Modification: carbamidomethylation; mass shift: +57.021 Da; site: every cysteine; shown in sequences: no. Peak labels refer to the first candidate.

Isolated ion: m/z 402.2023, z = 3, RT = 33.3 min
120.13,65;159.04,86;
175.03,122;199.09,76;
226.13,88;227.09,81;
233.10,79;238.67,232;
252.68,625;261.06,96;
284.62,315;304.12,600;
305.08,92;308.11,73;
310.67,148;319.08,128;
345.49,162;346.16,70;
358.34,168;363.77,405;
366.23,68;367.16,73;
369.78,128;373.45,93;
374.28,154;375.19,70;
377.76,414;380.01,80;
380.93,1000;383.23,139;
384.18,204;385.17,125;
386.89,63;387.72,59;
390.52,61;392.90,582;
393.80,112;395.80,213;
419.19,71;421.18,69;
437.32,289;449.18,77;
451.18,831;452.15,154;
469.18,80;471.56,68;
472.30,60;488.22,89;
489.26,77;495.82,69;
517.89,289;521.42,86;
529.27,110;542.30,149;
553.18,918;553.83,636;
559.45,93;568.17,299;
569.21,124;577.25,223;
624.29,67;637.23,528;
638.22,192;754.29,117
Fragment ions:
imm(F) 120.13
imm(W) 159.04
y1 175.03
y3++ 226.13
b5++ 284.62
y2 304.12
b3 308.11
y4++ 319.08
b6++ 377.76
y5++ 392.90
b4 421.18
y6++ 449.18
y3 451.18
y3 isotope 452.15
y7++ 517.89
y8++ 553.18
b5 568.17
b5 isotope 569.21
y4 637.23
y4 isotope 638.22
b6 754.29
Match: VAHLM[Oxidation]WFER
Reliability: 99%
Close rivals: none
Molecular formula: C56H81N15O13S | Mass error: -0.7 ppm | Explained intensity: 46% | Precursor neutral mass: 1203.585 Da | Residues the ladder does not order: none

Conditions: Recorded for this sample: run type: standard; material: synthetic tryptic peptide pool. MS instrument: Orbitrap Fusion ETD | fragmentation: CID. Fragment m/z values are accurate only to about 0.5. Material: synthetic peptides.